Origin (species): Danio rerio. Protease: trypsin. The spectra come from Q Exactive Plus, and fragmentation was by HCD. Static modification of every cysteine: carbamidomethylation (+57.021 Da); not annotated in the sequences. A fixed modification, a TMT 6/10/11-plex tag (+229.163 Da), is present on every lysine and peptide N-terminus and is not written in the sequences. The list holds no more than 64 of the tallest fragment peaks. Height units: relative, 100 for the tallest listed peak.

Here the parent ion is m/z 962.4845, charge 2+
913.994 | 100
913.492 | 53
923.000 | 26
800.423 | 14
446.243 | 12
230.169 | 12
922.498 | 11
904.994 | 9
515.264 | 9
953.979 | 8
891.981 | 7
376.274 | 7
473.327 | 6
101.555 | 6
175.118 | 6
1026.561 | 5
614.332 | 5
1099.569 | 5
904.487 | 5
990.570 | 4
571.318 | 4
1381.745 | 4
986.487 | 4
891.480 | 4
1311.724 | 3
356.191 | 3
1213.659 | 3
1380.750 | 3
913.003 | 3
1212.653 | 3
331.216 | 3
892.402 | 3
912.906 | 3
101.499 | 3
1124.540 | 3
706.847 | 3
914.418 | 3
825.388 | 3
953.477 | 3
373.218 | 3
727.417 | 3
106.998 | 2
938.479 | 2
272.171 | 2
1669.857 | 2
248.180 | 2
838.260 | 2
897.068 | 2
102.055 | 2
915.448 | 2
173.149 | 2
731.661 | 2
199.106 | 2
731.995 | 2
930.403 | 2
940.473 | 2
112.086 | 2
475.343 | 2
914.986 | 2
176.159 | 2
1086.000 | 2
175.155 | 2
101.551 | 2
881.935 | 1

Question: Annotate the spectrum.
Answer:
ion	m/z
R-NH3 immonium	112.09
y1	175.12
intact tag	230.17
b1	331.22
y3-NH3	356.19
y3	373.22
b2	446.24
b3-H3PO4	515.26
y5	571.32
b4-H3PO4	614.33
b5-H3PO4	727.42
y7	800.42
b5	825.39
p-H3PO4(2+)	913.49
p-H3PO4(2+)+i	913.99
y8	915.45
b6	938.48
p-H2O(2+)	953.48
y9	986.49
b8-H3PO4	1026.56
y10	1099.57
b8	1124.54
y11	1212.65
y11+i	1213.66
y12	1311.72
y13-H3PO4	1380.75
y13-H3PO4+i	1381.75

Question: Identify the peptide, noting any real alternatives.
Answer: TDS[Phospho]VIIADQTPTPTR [confident, 99%]

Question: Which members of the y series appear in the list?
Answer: y1, y3, y5, y7, y8, y9, y10, y11 and y12.

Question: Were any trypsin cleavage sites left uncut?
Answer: No site was missed.